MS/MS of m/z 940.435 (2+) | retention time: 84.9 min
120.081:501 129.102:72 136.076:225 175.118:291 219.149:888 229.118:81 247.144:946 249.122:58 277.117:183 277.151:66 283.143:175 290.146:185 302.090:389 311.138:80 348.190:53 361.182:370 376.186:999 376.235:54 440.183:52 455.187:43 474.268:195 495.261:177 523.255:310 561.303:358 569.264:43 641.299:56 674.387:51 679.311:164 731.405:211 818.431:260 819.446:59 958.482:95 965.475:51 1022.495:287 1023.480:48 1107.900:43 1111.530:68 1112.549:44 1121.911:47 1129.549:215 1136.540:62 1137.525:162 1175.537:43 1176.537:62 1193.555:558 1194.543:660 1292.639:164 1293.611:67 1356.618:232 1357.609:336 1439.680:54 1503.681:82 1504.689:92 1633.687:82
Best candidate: FVEFYGN[Deamidated]GM[Oxidation]SGLSLADR
Reliability: 0.75
Other contenders: FVEFYGNGM[Oxidation]SGLSLADR via the M+1 peak - 0.20
Matched peaks (first sequence): 120.081 = Imm-F; 136.076 = Imm-Y; 175.118 = y1+; 219.149 = a2+; 229.118 = int(VE); 247.144 = b2+; 249.122 = int(EF-CO); 277.117 = int(EF); 283.143 = int(FY-CO); 290.146 = y2+; 311.138 = int(FY); 348.190 = a3+; 361.182 = y3+; 376.186 = b3+; 440.183 = int(EFY); 474.268 = y4+; 495.261 = a4+; 523.255 = b4+; 561.303 = y5+; 569.264 = y11++; 674.387 = y6+; 679.311 = y13++; 731.405 = y7+; 818.431 = y8+; 965.475 = y9+; 1022.495 = y10+; 1137.525 = y11+; 1176.537 = y12-H2O+; 1194.543 = y12+; 1293.611 = y13-CH4SO+; 1357.609 = y13+; 1504.689 = y14+

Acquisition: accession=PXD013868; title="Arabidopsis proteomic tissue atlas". The sample was taken from Arabidopsis thaliana. The proteins underwent trypsin digestion. Fragment spectra were generated by HCD and measured on Q Exactive HF.